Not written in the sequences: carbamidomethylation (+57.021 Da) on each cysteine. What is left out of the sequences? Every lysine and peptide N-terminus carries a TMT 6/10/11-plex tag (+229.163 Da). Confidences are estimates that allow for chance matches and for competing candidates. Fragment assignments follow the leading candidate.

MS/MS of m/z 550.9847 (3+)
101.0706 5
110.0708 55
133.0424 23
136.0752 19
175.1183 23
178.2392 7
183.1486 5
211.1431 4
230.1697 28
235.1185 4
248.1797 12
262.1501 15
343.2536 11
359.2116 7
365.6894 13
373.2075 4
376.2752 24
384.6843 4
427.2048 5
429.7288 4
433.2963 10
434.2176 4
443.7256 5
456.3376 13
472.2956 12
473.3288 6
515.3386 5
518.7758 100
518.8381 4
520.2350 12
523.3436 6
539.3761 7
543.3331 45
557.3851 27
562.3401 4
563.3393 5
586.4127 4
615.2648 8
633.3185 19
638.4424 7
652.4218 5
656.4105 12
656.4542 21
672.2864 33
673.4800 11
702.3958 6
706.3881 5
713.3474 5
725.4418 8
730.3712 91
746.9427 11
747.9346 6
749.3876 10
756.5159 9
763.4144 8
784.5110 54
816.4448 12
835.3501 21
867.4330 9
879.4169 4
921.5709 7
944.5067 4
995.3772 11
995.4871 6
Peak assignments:
y1: 175.12
y2: 262.15
y4: 520.24
y5: 633.32
y6: 730.37
y6 2+: 365.69
y7: 867.43
y7 2+: 434.22
y8: 995.49
b1: 343.25
b2: 456.34
b3: 557.39
b4: 656.45
b5: 784.51
b6: 921.57
y6-NH3: 713.35
b3-H2O: 539.38
b4-H2O: 638.44
a5: 756.52
internal PL-CO: 183.15
internal PL: 211.14
internal HP: 235.12
imm Q: 101.07
imm H: 110.07
intact tag: 230.17
Peptide call: LLTVQHPLEESR (almost certain)
Molecular formula: C70[13C]4H124N19[15N]O22
Matched intensity: 48%
Cleavages seen: 10 of 11
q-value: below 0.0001
Organism: Felis catus
Precursor neutral mass: 1649.932 Da
Residues whose order the peaks leave open: none
Looks chimeric with: ELALCYGGMHDR (3+, m/z 550.94): y3 427.20, b2 472.30, b3 543.33, y5 615.26, y6 672.29, b5 816.44, y7 835.35, y8 995.38

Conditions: In terms of species, the sample is from Felis catus. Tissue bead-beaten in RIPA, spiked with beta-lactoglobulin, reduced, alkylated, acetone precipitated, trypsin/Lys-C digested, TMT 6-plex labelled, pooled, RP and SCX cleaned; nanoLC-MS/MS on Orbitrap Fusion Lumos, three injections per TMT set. Sample conditions: material: kidney cortex. The proteins had been digested by trypsin. MS used: Orbitrap Fusion Lumos.